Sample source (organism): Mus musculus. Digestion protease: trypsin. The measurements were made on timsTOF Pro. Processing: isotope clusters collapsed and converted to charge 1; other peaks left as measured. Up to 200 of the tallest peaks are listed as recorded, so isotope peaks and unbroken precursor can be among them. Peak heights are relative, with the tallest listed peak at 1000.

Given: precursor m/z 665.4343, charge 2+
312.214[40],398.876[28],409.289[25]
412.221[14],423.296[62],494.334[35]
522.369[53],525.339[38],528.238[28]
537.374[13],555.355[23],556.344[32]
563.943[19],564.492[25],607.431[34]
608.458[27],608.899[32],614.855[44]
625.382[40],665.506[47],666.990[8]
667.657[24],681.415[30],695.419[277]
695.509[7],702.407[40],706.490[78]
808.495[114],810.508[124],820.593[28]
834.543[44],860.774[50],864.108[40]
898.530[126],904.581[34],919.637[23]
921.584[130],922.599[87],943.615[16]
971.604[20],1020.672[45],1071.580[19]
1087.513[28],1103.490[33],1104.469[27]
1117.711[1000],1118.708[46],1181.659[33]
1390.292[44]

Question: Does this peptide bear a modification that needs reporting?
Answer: None to report.

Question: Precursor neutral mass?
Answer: The calculation (m/z − 1.00728) × 2 returns 1328.854 Da.

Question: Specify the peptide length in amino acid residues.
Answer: 12 residues.

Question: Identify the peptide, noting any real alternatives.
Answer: LVPVLLAIVQHK
Conf.: very high

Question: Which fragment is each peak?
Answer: 409.289 (b4+) | 423.296 (int. PVLL) | 494.334 (int. PVLLA) | 522.369 (b5+) | 608.899 (y11++) | 695.419 (y6+) | 706.490 (b7+) | 808.495 (y7+) | 904.581 (y8-NH3+) | 921.584 (y8+) | 1020.672 (y9+) | 1117.711 (y10+) | 1118.708 (y10+ M+1)